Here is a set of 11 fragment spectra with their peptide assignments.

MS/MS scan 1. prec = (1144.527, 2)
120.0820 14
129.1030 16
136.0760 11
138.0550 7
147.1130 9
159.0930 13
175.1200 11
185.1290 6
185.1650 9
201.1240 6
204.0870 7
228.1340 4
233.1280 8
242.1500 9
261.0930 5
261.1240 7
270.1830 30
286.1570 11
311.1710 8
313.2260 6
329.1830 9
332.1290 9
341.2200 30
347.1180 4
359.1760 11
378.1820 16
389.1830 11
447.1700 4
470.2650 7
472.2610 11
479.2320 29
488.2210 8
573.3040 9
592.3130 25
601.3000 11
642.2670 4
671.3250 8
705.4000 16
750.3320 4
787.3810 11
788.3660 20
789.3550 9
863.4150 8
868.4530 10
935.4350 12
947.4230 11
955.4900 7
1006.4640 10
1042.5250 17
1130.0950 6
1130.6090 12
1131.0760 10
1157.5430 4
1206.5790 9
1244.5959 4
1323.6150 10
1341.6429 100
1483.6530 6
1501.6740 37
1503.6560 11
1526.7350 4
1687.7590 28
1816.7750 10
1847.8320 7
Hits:
1. GVIAMEWC[Carbamidomethyl]PSDSSYLLTC[Carbamidomethyl]AK (confident, 99%)
Intensity explained: 65%
Precursor neutral mass: 2287.039 Da
Residues the ladder does not order: G1-I3, C18-A19
Peak labels: a2 (129.1030); imm(Y) (136.0760); y1 (147.1130); imm(W) (159.0930); int IA (185.1290); y2-NH3 (201.1240); int ME (261.0930); b3 (270.1830); a4 (313.2260); int AME (332.1290); b4 (341.2200); int WC[Carbamidomethyl] (347.1180); y3 (378.1820); int MEW (447.1700); b5 (472.2610); y4 (479.2320); y5 (592.3130); b6 (601.3000); y12²⁺ (671.3250); y6 (705.4000); b7 (787.3810); y7 (868.4530); b8 (947.4230); y8 (955.4900); y9 (1042.5250); y10 (1157.5430); y11 (1244.5959); y12-H2O (1323.6150); y12 (1341.6429); y13-H2O (1483.6530); y13 (1501.6740); y14 (1687.7590); y15 (1816.7750)

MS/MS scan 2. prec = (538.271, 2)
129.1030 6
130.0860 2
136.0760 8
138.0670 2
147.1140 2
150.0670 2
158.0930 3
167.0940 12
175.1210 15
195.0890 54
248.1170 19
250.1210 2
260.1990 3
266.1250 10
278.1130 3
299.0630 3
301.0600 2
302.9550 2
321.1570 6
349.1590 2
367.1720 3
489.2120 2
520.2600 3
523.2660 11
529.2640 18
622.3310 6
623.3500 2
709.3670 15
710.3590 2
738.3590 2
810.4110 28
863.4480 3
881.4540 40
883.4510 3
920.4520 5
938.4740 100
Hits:
1. HGATSVGQYR (confident, 99%)
Intensity explained: 90%
Precursor neutral mass: 1074.527 Da
Residues the ladder does not order: G7-Q8
Peak labels: imm(Y) (136.0760); y1-NH3 (158.0930); a2 (167.0940); y1 (175.1210); b2 (195.0890); b3-H2O (248.1170); b3 (266.1250); y2-NH3 (321.1570); b4-H2O (349.1590); b4 (367.1720); y4 (523.2660); p-H2O²⁺ (529.2640); y5 (622.3310); y6 (709.3670); a8 (710.3590); b8 (738.3590); y7 (810.4110); y8-H2O (863.4480); y8 (881.4540); y9-H2O (920.4520); y9 (938.4740)

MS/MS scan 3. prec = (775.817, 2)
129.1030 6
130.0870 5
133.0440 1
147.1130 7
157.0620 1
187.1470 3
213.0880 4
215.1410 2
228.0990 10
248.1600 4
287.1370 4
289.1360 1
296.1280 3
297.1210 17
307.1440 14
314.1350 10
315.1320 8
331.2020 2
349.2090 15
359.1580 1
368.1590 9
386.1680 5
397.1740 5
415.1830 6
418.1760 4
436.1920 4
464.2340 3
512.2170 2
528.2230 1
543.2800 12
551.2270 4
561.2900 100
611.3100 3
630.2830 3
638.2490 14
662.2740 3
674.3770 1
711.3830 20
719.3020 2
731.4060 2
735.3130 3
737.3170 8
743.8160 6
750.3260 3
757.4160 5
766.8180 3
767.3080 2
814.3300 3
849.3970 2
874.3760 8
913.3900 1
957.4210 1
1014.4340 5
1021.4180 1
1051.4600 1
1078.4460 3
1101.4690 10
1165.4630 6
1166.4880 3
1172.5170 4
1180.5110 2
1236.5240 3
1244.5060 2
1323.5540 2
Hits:
1. [Acetyl]-ANSASGM[Oxidation]HVSDEC[Carbamidomethyl]K (confident, 99%)
Intensity explained: 46%
Precursor neutral mass: 1549.619 Da
Residues the ladder does not order: none
Peak labels: y1-H2O (129.1030); y1-NH3 (130.0870); imm(C(cam)) (133.0440); y1 (147.1130); b2 (228.0990); a3 (287.1370); y2-H2O (289.1360); b3-H2O (297.1210); y2 (307.1440); b3 (315.1320); b4-H2O (368.1590); b4 (386.1680); y3-H2O (418.1760); y3 (436.1920); b6-H2O (512.2170); y4 (551.2270); y5 (638.2490); y12²⁺ (662.2740); y13²⁺ (719.3020); y6 (737.3170); p-CH4SO²⁺ (743.8160); b8-CH4SO (750.3260); p-H2O²⁺ (766.8180); p-NH3²⁺ (767.3080); b8 (814.3300); b9-CH4SO (849.3970); y7 (874.3760); b9 (913.3900); y8-CH4SO (957.4210); y9-CH4SO (1014.4340); y8 (1021.4180); y9 (1078.4460); y10-CH4SO (1101.4690); y10 (1165.4630); y11 (1236.5240); b12 (1244.5060); y12 (1323.5540)

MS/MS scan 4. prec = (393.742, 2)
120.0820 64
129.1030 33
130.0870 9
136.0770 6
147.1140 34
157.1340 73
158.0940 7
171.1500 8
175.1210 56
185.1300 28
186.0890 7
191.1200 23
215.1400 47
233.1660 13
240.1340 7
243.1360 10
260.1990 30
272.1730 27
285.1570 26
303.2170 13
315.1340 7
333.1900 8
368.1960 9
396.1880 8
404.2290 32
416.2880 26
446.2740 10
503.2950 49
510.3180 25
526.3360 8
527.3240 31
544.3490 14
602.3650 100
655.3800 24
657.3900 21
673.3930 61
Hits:
1. IEQGVIK (confident, 98%)
Intensity explained: 37%
Precursor neutral mass: 785.469 Da
Residues the ladder does not order: G4-V5
Peak labels: y1-H2O (129.1030); y1-NH3 (130.0870); y1 (147.1140); a2 (215.1400); b2 (243.1360); y2 (260.1990); int QGV (285.1570); int EQG (315.1340); y4 (416.2880); y5-NH3 (527.3240); y5 (544.3490); y6-H2O (655.3800); y6 (673.3930)

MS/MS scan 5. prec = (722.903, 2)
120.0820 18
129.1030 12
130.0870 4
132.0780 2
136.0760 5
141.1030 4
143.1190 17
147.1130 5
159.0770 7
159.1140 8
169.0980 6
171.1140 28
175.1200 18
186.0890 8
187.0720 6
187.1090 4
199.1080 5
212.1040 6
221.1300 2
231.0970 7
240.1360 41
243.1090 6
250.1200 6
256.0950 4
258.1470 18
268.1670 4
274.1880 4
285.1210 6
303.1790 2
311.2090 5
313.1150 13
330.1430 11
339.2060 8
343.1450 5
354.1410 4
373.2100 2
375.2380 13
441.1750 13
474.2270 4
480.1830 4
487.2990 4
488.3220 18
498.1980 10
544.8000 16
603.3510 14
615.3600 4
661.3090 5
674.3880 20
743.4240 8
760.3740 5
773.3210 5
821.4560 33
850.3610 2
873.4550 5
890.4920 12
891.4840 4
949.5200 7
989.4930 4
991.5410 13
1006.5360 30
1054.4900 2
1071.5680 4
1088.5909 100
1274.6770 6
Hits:
1. AVSVPTFQQAIQR (confident, 99%)
Intensity explained: 51%
Precursor neutral mass: 1443.791 Da
Residues the ladder does not order: A1-V2, A10-I11
Peak labels: imm(F) (120.0820); a2 (143.1190); int VS-CO (159.1140); int VS-H2O (169.0980); b2 (171.1140); y1 (175.1200); int VS (187.1090); int PT (199.1080); b3-H2O (240.1360); b3 (258.1470); y2 (303.1790); b4-H2O (339.2060); y4 (487.2990); y9²⁺ (544.8000); y5 (615.3600); y6 (743.4240); y7-NH3 (873.4550); y7 (890.4920); y8 (991.5410); y9-NH3 (1071.5680); y9 (1088.5909); y11 (1274.6770)

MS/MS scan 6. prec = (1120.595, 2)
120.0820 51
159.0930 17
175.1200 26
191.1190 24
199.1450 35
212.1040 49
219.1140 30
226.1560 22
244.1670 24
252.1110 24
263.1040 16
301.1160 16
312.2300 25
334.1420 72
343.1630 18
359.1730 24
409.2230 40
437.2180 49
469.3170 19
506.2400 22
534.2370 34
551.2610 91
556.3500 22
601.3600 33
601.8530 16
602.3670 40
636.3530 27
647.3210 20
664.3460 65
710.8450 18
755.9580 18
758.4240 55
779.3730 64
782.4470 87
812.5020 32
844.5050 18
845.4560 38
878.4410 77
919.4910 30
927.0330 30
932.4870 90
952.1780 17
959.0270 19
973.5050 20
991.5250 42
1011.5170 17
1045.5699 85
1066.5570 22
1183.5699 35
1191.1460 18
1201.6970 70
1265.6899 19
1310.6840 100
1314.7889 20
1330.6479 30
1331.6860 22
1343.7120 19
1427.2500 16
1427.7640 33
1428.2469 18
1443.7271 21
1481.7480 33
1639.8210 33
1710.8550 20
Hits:
1. VVIFAAGTGNPFFTTDTAAALR (fairly confident, 90%)
Intensity explained: 21%
Precursor neutral mass: 2239.175 Da
Residues the ladder does not order: F4-A5, G7-T8, G9-N10, P11-F12, T14-D16, T17-L21
Peak labels: imm(F) (120.0820); y1 (175.1200); b2 (199.1450); b3 (312.2300); int NPF (359.1730); int NPFF (506.2400); y6 (602.3670); y9 (919.4910); y10 (1066.5570); y12 (1310.6840); y14 (1481.7480); y16 (1639.8210); y17 (1710.8550)

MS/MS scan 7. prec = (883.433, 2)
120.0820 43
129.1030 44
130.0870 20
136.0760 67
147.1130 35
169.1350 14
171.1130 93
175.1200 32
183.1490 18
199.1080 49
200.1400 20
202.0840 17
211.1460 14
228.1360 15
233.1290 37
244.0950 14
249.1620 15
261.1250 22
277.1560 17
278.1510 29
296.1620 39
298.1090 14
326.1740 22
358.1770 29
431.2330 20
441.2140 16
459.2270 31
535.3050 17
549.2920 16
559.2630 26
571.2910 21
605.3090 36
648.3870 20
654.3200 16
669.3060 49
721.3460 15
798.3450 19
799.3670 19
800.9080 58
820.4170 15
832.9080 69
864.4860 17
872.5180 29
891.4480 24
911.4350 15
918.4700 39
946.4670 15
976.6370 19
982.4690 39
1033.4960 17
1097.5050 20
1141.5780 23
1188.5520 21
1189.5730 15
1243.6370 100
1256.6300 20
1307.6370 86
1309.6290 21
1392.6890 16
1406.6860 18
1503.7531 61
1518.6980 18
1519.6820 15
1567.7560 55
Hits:
1. TPPYPLDALEPYM[Oxidation]SR (confident, 99%)
Intensity explained: 59%
Precursor neutral mass: 1764.851 Da
Residues the ladder does not order: P5-L6, P11-S14
Peak labels: imm(Y) (136.0760); a2 (171.1130); y1 (175.1200); b2 (199.1080); b3-H2O (278.1510); b3 (296.1620); int PLD (326.1740); int PPY (358.1770); a4 (431.2330); b4-H2O (441.2140); b4 (459.2270); y5-CH4SO (605.3090); y11²⁺ (654.3200); y5 (669.3060); y6 (798.3450); y14-CH4SO²⁺ (800.9080); y14²⁺ (832.9080); y7 (911.4350); y8-CH4SO (918.4700); y8 (982.4690); y9-CH4SO (1033.4960); y9 (1097.5050); y11-CH4SO (1243.6370); y11 (1307.6370); y13-CH4SO (1503.7531); y13 (1567.7560)

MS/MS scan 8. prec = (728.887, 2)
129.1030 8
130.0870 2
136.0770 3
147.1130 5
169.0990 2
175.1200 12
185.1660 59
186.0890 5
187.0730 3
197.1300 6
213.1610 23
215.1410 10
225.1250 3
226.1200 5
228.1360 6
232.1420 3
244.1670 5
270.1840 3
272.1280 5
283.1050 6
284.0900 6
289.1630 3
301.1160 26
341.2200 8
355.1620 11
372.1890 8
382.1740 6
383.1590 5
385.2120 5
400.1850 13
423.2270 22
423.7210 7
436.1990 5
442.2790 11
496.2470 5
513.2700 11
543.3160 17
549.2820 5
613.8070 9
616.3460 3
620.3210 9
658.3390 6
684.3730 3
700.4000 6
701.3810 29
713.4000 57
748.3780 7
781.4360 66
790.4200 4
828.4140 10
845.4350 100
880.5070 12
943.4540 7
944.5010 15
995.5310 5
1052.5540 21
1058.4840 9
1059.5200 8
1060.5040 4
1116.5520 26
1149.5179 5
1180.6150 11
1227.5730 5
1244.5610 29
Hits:
1. IVQGDVPQALM[Oxidation]NR (confident, 99%)
Intensity explained: 61%
Precursor neutral mass: 1455.759 Da
Residues the ladder does not order: I1-V2
Peak labels: y1 (175.1200); a2 (185.1660); int QG (186.0890); int VP (197.1300); b2 (213.1610); int PQ (226.1200); int VQ (228.1360); y2 (289.1630); int QGD (301.1160); b3 (341.2200); int VQGD (400.1850); y3 (436.1990); b5-NH3 (496.2470); b5 (513.2700); y4 (549.2820); y11-H2O²⁺ (613.8070); y5 (620.3210); y6 (748.3780); y7-CH4SO (781.4360); y7-NH3 (828.4140); y7 (845.4350); y8-CH4SO (880.5070); y8 (944.5010); y9-CH4SO (995.5310); y10-CH4SO (1052.5540); y9 (1059.5200); y10 (1116.5520); y11-CH4SO (1180.6150); y11-NH3 (1227.5730)

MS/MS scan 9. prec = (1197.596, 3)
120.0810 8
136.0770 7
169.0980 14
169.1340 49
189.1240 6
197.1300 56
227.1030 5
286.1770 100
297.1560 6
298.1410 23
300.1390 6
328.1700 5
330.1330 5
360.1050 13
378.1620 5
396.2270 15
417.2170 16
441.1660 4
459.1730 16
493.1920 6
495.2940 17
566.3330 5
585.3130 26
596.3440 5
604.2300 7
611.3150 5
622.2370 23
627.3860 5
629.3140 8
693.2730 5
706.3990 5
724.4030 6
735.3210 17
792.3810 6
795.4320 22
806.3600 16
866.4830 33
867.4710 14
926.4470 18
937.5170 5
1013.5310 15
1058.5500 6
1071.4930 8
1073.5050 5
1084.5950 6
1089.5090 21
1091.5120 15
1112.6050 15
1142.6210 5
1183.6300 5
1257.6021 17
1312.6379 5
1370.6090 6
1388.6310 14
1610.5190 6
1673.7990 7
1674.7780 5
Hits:
1. EDDVYIAPAQVVTQAAFVPEAPLTTTDYPAMPVA (fairly confident, 90%)
Intensity explained: 47%
Precursor neutral mass: 3589.766 Da
Residues the ladder does not order: E1-D3, P8-V18, P19-Y28, P29-A30, V33-A34
Peak labels: imm(F) (120.0810); imm(Y) (136.0770); y2 (189.1240); y3 (286.1770); int PAQ (297.1560); int PEA (298.1410); int PAM (300.1390); int MPV (328.1700); int DDV (330.1330); b3 (360.1050); int PAQV (396.2270); y4 (417.2170); b4-H2O (441.1660); b4 (459.1730); int DDVY (493.1920); int PAQVV (495.2940); y6 (585.3130); int PAQVVT (596.3440); b5-H2O (604.2300); b5 (622.2370); int PLTTTD (629.3140); b6 (735.3210); b7 (806.3600); y16 (1673.7990)

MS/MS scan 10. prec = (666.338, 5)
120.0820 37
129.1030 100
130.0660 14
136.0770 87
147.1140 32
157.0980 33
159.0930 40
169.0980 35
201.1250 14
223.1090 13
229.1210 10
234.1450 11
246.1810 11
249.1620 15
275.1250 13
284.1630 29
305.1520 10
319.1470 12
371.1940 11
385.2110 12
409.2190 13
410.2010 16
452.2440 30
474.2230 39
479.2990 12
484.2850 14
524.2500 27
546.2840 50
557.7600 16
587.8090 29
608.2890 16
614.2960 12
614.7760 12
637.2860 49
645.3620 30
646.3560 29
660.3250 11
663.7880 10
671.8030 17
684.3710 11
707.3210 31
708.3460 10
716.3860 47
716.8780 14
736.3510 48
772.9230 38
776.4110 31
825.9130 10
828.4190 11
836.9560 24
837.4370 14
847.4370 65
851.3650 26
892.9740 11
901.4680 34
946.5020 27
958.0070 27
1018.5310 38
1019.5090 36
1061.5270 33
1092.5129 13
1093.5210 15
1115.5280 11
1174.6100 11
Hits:
1. HHQAYVTNYNNALEQLDQAVNKGDASTVVK (confident, 99%)
Intensity explained: 46%
Precursor neutral mass: 3326.654 Da
Residues the ladder does not order: Q3-A4, T7-Y9, D17-K22, G23-V28
Peak labels: y1-H2O (129.1030); imm(Y) (136.0770); y1 (147.1140); y2 (246.1810); b2 (275.1250); b5²⁺ (319.1470); int LEQ (371.1940); b7-H2O²⁺ (410.2010); b4 (474.2230); b9²⁺ (557.7600); b10²⁺ (614.7760); b5 (637.2860); b11²⁺ (671.8030); b12²⁺ (707.3210); y14²⁺ (716.3860); b6 (736.3510); y15²⁺ (772.9230); y8 (776.4110); y16-NH3²⁺ (828.4190); y16²⁺ (836.9560); y17²⁺ (901.4680); y18²⁺ (958.0070); y28³⁺ (1018.5310)

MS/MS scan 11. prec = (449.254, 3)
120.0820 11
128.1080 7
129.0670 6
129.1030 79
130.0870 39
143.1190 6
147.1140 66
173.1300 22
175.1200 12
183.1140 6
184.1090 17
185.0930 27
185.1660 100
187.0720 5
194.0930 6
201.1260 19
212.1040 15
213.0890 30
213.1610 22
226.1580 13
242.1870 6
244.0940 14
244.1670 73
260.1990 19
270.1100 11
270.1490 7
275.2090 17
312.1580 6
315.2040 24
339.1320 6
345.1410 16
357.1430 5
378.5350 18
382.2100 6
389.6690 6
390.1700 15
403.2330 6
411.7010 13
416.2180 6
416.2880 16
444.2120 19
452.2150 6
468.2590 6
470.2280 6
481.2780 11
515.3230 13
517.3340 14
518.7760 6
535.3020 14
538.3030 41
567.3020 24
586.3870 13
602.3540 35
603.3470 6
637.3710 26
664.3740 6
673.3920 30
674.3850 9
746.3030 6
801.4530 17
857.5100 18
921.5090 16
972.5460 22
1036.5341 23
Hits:
1. VLPDGSLM[Oxidation]EIKK (confident, 99%)
Intensity explained: 44%
Precursor neutral mass: 1344.740 Da
Residues the ladder does not order: V1-L2, G5-L7, E9-I10
Peak labels: y1-H2O (129.1030); y1-NH3 (130.0870); y1 (147.1140); a2 (185.1660); b2 (213.1610); int PDG (270.1100); y2 (275.2090); int PDGS (357.1430); y10³⁺ (378.5350); int LM[Oxidation]E (390.1700); int PDGSL (470.2280); y4 (517.3340); y9²⁺ (518.7760); y10-CH4SO²⁺ (535.3020); y10²⁺ (567.3020); y5 (664.3740); y8-CH4SO (857.5100); y8 (921.5090); y9-CH4SO (972.5460); y9 (1036.5341)

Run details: Sample origin: Arabidopsis thaliana. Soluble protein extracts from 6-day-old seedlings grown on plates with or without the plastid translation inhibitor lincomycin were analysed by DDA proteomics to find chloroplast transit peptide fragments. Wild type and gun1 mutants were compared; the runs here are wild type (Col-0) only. The digestion used trypsin. Which instrument? Q Exactive.